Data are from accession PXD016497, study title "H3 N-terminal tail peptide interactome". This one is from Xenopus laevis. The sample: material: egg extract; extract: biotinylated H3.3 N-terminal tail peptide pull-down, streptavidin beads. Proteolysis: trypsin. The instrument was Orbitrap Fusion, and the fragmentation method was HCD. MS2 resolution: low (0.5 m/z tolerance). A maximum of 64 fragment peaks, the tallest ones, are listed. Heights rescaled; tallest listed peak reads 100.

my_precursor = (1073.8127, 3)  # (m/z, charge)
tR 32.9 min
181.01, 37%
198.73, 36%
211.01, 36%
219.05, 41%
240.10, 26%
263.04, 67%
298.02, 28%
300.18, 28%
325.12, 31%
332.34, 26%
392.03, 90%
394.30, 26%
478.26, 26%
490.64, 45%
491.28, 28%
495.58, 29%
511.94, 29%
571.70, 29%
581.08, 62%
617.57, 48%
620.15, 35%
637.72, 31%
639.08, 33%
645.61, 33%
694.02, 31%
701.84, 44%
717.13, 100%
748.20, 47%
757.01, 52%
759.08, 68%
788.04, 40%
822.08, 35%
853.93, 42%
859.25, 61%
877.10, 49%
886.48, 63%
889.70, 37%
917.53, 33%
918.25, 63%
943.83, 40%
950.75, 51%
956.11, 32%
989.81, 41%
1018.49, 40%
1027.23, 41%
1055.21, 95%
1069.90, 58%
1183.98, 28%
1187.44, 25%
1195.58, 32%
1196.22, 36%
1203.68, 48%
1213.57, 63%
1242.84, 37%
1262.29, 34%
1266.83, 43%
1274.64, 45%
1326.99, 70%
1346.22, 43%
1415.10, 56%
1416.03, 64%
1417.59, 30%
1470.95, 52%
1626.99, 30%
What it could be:
- M[Oxidation]DEPAESDSTNVQNNTPVAVNTGDPETDKK | 0.90
Share of listed intensity explained: 23%; Residues the ladder does not order: M1-D2, P4-T16, P17-V18, V20-N21, T22-D24, D28-K30
Assignments:
263.04	b2
392.03	b3
491.28	y4
495.58	y9++
620.15	y5
717.13	y6
943.83	y27+++
1203.68	y11
1274.64	y12
1415.10	y27++
1416.03	b27++
1470.95	y14